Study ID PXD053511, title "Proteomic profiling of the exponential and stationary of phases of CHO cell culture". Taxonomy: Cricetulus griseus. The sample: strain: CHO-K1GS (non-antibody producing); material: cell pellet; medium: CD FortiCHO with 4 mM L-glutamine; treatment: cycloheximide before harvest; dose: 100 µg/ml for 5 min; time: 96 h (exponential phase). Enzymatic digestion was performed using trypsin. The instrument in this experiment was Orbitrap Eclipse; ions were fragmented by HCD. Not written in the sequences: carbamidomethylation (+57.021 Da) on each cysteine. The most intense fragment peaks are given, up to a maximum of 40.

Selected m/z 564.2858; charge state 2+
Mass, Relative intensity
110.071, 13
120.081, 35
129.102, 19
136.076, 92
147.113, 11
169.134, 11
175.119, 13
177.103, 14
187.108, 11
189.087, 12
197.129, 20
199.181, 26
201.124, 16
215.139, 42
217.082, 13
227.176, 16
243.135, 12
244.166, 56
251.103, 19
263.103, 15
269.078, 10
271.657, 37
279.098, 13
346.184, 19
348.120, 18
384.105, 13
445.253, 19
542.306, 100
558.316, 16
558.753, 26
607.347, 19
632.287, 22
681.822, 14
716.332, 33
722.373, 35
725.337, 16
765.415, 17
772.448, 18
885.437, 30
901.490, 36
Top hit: ELYDSYLPK (0.99)
Theoretical neutral mass: 1126.5546 Da
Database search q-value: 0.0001
Neutral mass: 1126.557 Da
Fragment matches: 136.076: immonium Y | 244.166: y2 | 215.139: a2 | 722.373: y6 | 885.437: y7 | 129.102: y1-18 | 607.347: y5 | 243.135: b2 | 147.113: y1